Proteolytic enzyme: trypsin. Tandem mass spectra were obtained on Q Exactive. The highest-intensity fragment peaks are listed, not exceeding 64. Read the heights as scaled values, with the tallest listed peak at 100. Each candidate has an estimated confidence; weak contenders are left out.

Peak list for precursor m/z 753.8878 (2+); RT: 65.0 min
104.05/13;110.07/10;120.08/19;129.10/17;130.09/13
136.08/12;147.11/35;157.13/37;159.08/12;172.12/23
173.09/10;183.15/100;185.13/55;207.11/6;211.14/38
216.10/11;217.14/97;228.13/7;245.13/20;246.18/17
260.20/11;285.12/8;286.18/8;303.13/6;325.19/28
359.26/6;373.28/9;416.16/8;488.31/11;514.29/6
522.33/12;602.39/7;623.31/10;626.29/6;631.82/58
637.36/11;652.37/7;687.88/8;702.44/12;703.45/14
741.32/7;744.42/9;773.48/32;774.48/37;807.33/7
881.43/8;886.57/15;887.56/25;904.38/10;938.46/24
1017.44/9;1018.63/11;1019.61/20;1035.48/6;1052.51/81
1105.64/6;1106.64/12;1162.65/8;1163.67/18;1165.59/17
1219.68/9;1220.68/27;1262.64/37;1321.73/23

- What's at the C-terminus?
  Lysine (K).

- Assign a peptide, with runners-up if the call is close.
  1. MIPINWDDYIVK (prob. 99%)

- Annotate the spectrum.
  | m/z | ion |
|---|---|
| 104.05 | imm M |
| 129.10 | y1-H2O+ |
| 130.09 | y1-NH3+ |
| 136.08 | imm Y |
| 147.11 | y1+ |
| 217.14 | a2+ |
| 245.13 | b2+ |
| 246.18 | y2+ |
| 325.19 | int PIN |
| 359.26 | y3+ |
| 416.16 | int NWD |
| 522.33 | y4+ |
| 623.31 | y10-NH3++ |
| 626.29 | int PINWD |
| 631.82 | y10++ |
| 637.36 | y5+ |
| 741.32 | int PINWDD |
| 938.46 | y7+ |
| 1035.48 | y8-NH3+ |
| 1052.51 | y8+ |
| 1165.59 | y9+ |
| 1262.64 | y10+ |

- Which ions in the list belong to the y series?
  y1, y2, y3, y4, y5, y7, y8, y9 and y10.

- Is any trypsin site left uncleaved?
  Missed cleavages: none.

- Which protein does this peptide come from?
  Uncharacterized protein (GPY51_04280, A0A6L9JJL7), residues 275 to 286.